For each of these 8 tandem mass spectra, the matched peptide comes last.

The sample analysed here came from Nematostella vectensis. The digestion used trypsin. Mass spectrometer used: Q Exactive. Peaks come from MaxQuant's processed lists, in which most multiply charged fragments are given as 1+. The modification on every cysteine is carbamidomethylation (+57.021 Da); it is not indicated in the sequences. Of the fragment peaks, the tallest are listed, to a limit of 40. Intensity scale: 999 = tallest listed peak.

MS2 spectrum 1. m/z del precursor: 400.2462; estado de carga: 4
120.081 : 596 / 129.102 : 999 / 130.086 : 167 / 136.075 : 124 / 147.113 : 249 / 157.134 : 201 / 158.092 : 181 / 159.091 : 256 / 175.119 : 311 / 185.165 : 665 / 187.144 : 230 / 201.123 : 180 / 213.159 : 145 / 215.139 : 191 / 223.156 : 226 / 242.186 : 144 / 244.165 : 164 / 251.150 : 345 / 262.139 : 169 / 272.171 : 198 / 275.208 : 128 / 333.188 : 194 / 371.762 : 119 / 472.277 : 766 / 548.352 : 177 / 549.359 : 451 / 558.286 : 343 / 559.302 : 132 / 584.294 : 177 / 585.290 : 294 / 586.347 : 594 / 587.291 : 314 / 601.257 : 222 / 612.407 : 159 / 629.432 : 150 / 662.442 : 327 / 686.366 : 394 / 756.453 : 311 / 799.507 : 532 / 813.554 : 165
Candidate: LKGSGDLNAIQIIKK 0.90
Fragment assignments: {"y1-H2O+": 129.102, "y1-NH3+": 130.086, "y1+": 147.113, "b2+": 242.186, "y2+": 275.208, "y6++": 371.762, "b6+": 558.286, "y5-NH3+": 612.407, "y5+": 629.432, "y7+": 813.554}

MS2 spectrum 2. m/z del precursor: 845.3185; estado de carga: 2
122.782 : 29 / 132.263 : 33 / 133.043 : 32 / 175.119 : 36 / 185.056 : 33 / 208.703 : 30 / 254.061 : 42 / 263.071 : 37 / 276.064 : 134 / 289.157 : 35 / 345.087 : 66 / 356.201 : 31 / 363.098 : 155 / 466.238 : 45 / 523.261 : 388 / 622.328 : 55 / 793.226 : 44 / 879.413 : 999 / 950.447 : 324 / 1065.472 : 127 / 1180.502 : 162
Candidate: CDSM[Oxidation]DDAPCVGGSFR 0.99
Fragment assignments: {"a1+": 133.043, "y1+": 175.119, "internal M[Oxidation]D": 263.071, "b2+": 276.064, "b3-H2O+": 345.087, "b3+": 363.098, "y4+": 466.238, "y5+": 523.261, "y6+": 622.328, "y8+": 879.413, "y9+": 950.447, "y10+": 1065.472, "y11+": 1180.502}

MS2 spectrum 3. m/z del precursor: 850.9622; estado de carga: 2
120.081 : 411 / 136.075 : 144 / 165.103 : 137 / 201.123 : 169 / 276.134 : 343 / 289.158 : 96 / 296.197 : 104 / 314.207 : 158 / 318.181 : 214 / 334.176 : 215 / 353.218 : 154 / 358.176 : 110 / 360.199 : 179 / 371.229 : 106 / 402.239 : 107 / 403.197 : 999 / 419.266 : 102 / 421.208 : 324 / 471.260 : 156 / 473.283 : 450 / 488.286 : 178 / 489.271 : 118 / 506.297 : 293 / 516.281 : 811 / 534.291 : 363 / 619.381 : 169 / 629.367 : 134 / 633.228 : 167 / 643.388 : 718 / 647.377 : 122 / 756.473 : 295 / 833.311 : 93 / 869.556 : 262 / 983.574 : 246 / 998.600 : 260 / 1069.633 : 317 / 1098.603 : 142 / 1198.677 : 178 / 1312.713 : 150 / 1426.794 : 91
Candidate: FQIDVDPLIEGLVDK 0.90
Fragment assignments: {"immonium F": 120.081, "b2+": 276.134, "y9+": 983.574, "y10+": 1098.603, "y12+": 1312.713}

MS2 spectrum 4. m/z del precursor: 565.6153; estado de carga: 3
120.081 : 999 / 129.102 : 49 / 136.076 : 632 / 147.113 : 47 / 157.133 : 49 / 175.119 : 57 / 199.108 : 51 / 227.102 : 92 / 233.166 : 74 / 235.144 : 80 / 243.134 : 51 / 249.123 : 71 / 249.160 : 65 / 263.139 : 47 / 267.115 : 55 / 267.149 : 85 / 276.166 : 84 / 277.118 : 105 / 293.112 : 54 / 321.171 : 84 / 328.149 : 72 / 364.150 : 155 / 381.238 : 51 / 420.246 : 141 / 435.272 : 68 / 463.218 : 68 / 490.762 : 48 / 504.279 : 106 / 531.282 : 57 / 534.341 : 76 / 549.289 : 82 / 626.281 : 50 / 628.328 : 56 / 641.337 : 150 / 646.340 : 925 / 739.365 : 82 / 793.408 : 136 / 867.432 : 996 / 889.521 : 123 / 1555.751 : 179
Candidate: VYEAYLYFPETATK 0.99
Fragment assignments: {"immonium F": 120.081, "y1-H2O+": 129.102, "immonium Y": 136.076, "y1+": 147.113, "internal PE-CO": 199.108, "internal PE": 227.102, "a2+": 235.144, "b2+": 263.139, "internal YE": 293.112, "internal PET": 328.149, "internal YEA": 364.150, "y4+": 420.246, "b4+": 463.218, "y5-H2O+": 531.282, "y5+": 549.289, "b5+": 626.281, "y6-H2O+": 628.328, "y6+": 646.340, "b6+": 739.365, "y7+": 793.408}

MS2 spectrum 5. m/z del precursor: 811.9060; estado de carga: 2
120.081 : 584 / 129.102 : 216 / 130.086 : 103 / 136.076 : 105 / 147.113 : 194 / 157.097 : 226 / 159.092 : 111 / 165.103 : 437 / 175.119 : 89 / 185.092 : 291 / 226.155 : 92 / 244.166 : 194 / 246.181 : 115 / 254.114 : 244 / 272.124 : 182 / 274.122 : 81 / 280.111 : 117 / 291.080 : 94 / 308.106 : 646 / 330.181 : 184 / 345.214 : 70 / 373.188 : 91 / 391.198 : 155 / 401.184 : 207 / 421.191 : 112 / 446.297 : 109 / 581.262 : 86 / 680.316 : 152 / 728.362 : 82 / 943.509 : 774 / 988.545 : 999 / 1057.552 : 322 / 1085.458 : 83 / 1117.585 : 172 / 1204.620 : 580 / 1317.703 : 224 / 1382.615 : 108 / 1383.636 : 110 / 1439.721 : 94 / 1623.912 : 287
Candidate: SPSFFNPEEAATVVK 0.99
Fragment assignments: {"immonium F": 120.081, "y1-H2O+": 129.102, "y1-NH3+": 130.086, "y1+": 147.113, "a2+": 157.097, "b2+": 185.092, "y2+": 246.181, "b3-H2O+": 254.114, "b3+": 272.124, "b4-H2O+": 401.184, "y4+": 446.297, "y9+": 943.509, "y10+": 1057.552, "y11+": 1204.620}

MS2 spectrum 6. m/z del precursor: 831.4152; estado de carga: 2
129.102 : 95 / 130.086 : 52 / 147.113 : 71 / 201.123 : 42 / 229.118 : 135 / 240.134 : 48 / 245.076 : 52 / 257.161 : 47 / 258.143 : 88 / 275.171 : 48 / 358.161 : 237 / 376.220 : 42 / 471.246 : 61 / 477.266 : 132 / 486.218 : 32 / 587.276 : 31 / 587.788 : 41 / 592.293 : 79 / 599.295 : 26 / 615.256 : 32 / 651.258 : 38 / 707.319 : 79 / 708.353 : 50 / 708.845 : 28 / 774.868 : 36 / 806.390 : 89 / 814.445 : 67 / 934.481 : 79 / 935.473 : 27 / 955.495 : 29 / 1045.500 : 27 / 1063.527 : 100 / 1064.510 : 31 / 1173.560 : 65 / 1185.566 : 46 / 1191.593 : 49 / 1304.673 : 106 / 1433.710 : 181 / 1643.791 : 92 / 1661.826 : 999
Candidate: IDELQEKVDDTTQK 0.99
Fragment assignments: {"y1-H2O+": 129.102, "y1-NH3+": 130.086, "y1+": 147.113, "a2+": 201.123, "b2+": 229.118, "internal DE": 245.076, "y2-H2O+": 257.161, "y2-NH3+": 258.143, "y2+": 275.171, "b3+": 358.161, "y3+": 376.220, "b4+": 471.246, "y4+": 477.266, "internal DELQ": 486.218, "y10-NH3++": 587.788, "y5+": 592.293, "y6+": 707.319, "y12-H2O++": 708.353, "y12-NH3++": 708.845, "y13++": 774.868, "y7+": 806.390, "y8+": 934.481, "y9+": 1063.527, "y10-H2O+": 1173.560, "b10+": 1185.566, "y10+": 1191.593, "y11+": 1304.673, "y12+": 1433.710, "p+": 1661.826}

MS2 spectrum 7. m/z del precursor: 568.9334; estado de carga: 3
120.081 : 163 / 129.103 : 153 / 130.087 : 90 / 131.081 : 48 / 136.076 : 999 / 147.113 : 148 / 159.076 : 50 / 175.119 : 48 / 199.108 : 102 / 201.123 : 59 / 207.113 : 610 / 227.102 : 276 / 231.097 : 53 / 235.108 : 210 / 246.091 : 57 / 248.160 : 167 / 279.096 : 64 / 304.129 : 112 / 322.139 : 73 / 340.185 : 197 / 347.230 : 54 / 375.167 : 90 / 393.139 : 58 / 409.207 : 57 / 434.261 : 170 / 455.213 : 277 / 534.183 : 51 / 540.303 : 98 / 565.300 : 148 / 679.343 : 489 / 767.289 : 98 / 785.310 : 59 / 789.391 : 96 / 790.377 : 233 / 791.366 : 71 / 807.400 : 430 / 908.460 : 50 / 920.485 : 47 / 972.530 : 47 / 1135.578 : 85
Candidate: AYSAYDNIQNMSVTK 0.99
Fragment assignments: {"y1-H2O+": 129.103, "y1-NH3+": 130.087, "internal SA-CO": 131.081, "immonium Y": 136.076, "y1+": 147.113, "internal SA": 159.076, "internal VT": 201.123, "a2+": 207.113, "b2+": 235.108, "internal NM": 246.091, "y2+": 248.160, "internal YD": 279.096, "b3-H2O+": 304.129, "b3+": 322.139, "y3+": 347.230, "b4-H2O+": 375.167, "internal YDN": 393.139, "y4+": 434.261, "y5+": 565.300, "y6+": 679.343, "b7+": 785.310, "y7-H2O+": 789.391, "y7-NH3+": 790.377, "y7+": 807.400, "y8+": 920.485}

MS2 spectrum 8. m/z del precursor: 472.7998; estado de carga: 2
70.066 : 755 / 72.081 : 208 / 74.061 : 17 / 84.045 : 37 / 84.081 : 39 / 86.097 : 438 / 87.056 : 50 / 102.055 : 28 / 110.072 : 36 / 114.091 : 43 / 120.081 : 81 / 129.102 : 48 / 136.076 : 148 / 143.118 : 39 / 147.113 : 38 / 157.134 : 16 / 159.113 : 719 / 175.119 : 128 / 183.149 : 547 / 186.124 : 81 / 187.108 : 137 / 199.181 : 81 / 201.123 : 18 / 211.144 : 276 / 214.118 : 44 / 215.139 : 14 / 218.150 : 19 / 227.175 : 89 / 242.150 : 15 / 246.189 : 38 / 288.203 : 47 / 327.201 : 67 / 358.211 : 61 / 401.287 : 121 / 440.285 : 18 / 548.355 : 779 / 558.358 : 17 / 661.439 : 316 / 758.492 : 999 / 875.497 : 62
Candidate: SVPLFLIR 0.99
Fragment assignments: {"immonium P": 70.066, "immonium V": 72.081, "immonium L/I": 86.097, "immonium F": 120.081, "a2+": 159.113, "y1+": 175.119, "internal PL-CO": 183.149, "b2+": 187.108, "internal LI-CO": 199.181, "internal PL": 211.144, "internal LI": 227.175, "y2+": 288.203, "internal PLF": 358.211, "y3+": 401.287, "y4+": 548.355, "y5+": 661.439, "y6+": 758.492}